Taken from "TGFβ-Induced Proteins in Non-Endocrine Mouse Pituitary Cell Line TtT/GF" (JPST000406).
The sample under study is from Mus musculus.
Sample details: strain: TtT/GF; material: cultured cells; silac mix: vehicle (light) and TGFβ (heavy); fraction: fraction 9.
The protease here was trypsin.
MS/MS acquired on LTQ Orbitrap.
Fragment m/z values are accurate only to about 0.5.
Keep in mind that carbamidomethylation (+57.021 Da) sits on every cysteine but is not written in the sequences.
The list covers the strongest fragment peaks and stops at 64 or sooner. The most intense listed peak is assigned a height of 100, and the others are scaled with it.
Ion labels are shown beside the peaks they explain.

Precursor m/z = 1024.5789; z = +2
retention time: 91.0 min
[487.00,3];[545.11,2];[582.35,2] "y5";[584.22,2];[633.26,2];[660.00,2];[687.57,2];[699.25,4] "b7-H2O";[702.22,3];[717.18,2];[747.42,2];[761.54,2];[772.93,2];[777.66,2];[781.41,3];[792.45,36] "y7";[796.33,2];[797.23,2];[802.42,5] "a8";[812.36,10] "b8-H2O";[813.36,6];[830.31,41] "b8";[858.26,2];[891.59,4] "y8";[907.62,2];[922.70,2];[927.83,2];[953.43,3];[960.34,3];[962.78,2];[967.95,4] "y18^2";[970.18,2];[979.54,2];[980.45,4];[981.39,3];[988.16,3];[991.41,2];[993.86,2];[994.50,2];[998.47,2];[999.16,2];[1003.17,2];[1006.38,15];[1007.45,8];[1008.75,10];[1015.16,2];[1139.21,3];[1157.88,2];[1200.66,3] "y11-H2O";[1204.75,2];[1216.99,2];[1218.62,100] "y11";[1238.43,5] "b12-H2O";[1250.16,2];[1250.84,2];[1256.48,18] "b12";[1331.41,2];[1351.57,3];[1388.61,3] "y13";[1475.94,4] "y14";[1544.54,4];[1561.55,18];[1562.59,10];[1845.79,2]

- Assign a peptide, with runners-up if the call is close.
  - IAQFLSGIPETVPLSTVNR(+6) | near certain, 99%

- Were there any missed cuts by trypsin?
  No missed sites.